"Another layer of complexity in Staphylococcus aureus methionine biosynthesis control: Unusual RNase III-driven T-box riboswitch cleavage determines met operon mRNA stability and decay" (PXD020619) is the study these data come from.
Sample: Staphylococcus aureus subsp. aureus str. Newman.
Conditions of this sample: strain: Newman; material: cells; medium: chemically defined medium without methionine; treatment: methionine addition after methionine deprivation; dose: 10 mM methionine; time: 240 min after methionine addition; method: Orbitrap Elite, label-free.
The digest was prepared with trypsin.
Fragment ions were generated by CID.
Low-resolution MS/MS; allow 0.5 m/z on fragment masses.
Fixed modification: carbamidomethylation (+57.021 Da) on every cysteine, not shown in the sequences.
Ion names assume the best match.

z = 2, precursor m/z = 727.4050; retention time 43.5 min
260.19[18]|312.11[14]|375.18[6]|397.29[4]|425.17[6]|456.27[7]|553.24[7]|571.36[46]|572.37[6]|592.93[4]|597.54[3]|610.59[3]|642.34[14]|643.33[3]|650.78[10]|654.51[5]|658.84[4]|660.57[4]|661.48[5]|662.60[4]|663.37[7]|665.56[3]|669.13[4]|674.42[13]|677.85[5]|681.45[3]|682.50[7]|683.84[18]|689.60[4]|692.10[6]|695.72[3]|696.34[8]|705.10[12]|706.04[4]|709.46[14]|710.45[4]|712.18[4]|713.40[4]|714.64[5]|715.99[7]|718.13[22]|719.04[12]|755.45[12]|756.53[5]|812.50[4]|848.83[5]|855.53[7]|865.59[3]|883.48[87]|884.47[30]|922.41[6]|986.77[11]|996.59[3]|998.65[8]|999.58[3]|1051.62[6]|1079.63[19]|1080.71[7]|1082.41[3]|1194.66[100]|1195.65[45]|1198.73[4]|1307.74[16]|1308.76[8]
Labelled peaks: 260.19 y2, 375.18 y3, 571.36 y5, 812.50 y7, 998.65 y9, 1198.73 y11, 456.27 b4, 642.34 b6, 755.45 b7, 883.48 b8, 1079.63 b10, 1194.66 b11, 1307.74 b12, 681.45 y6-H2O, 682.50 y6-NH3, 865.59 b8-H2O, 855.53 a8, 1051.62 a10, 572.37 y5 isotope, 643.33 b6 isotope, 756.53 b7 isotope, 884.47 b8 isotope, 999.58 y9 isotope, 1080.71 b10 isotope, 1195.65 b11 isotope, 1308.76 b12 isotope
Assignment: VRAEGELQPVDIK
Match confidence: 0.99
PTMs: none
Cleavages seen: 8 of 12
From protein: UDP-N-acetylglucosamine 1-carboxyvinyltransferase 1 (murA1, Q931H5)
Location: 286-298
Measured neutral mass: 1452.795 Da
Residues the ladder does not order: V1-R2, A3-E4, G5-E6, P9-V10